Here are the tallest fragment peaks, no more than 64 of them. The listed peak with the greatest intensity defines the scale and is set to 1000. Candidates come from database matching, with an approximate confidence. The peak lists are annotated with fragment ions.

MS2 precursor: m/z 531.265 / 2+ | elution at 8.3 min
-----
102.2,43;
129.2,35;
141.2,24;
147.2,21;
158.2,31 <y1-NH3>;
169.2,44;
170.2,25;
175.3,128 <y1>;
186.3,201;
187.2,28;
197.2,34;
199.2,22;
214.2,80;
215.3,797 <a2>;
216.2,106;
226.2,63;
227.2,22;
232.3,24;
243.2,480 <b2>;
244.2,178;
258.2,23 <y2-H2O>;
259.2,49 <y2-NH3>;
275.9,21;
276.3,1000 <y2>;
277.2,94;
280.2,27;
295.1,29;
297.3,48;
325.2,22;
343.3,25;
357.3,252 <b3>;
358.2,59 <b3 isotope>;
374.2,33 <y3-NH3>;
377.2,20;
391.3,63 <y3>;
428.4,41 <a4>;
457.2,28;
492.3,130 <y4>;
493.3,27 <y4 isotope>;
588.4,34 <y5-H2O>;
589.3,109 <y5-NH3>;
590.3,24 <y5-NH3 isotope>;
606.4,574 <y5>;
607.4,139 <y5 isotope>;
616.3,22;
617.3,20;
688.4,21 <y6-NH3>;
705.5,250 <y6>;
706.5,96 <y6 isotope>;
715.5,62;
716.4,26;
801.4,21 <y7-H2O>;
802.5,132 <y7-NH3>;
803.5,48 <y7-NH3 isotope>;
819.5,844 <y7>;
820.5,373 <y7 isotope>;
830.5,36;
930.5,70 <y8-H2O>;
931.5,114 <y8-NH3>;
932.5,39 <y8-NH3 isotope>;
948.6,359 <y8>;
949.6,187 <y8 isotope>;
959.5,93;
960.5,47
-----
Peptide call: IENVNTDTR [confident]
Formula: C42H72N14O18; Matched intensity: 81%; Bond coverage: 8 of 8; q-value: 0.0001; Precursor neutral mass: 1060.515 Da

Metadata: The biological material was derived from Apis mellifera. Sample details: material: hemocytes; extract: cell-surface tryptic shaving peptides. The enzyme used for digestion was trypsin. Spectra were recorded on Orbitrap Exploris 240 using HCD fragmentation. Fragment tolerance: 0.5 m/z.